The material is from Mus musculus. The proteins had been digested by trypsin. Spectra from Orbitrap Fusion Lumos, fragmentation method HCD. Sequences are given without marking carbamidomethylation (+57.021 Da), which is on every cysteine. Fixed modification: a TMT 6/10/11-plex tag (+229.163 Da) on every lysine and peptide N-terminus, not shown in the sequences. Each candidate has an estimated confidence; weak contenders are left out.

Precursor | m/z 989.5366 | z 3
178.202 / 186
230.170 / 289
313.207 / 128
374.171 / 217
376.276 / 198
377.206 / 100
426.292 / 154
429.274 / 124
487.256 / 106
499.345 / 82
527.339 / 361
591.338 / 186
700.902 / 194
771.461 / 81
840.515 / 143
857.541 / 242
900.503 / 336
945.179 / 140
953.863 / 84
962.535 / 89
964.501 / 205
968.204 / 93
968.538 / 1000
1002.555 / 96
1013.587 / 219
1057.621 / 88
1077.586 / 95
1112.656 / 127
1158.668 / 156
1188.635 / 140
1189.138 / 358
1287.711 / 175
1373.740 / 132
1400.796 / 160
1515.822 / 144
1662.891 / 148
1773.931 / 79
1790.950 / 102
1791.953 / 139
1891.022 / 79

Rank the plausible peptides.
M(ox)LTPFELVQFDIETAEPLRDK
P(correct): 0.99

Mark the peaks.
- 230.170: tag ion
- 374.171: internal-PFE
- 376.276: y1
- 377.206: b1
- 426.292: b2-CH4SO
- 429.274: y5^2
- 487.256: internal-PFEL
- 527.339: b3-CH4SO
- 591.338: b3
- 700.902: y10^2
- 771.461: b5-CH4SO
- 840.515: y5-NH3
- 857.541: y5
- 900.503: b6-CH4SO
- 964.501: b6
- 968.204: parent-CH4SO^3
- 1013.587: b7-CH4SO
- 1057.621: y7
- 1077.586: b7
- 1112.656: b8-CH4SO
- 1158.668: y8
- 1188.635: y18^2
- 1189.138: y18^2 M+1
- 1287.711: y9
- 1400.796: y10
- 1515.822: y11
- 1662.891: y12
- 1773.931: y13-NH3
- 1790.950: y13
- 1791.953: y13 M+1